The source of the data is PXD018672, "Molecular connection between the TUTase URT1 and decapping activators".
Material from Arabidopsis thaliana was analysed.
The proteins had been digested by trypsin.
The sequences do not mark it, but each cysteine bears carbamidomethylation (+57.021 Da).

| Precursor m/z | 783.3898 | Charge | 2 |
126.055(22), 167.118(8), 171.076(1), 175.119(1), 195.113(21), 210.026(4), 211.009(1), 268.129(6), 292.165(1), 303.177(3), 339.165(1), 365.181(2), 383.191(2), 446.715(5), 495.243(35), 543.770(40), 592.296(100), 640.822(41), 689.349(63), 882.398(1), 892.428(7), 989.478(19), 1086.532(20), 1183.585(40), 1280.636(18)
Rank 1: STPPPPPPGFSSNQR
P(correct): 99%
Also possible: none found
Mods: none | Theoretical neutral mass: 1564.7634 Da | Explained intensity: 93%
Interpreted peaks:
ion	m/z
y1	175.119
y2	303.177
y8	892.428
y8 2+	446.715
y9	989.478
y9 2+	495.243
y10	1086.532
y10 2+	543.770
y11	1183.585
y11 2+	592.296
y12	1280.636
y12 2+	640.822
y13 2+	689.349
b4	383.191
b2-H2O	171.076
b3-H2O	268.129
b4-H2O	365.181
internal PP-CO	167.118
internal PP	195.113
internal PPP	292.165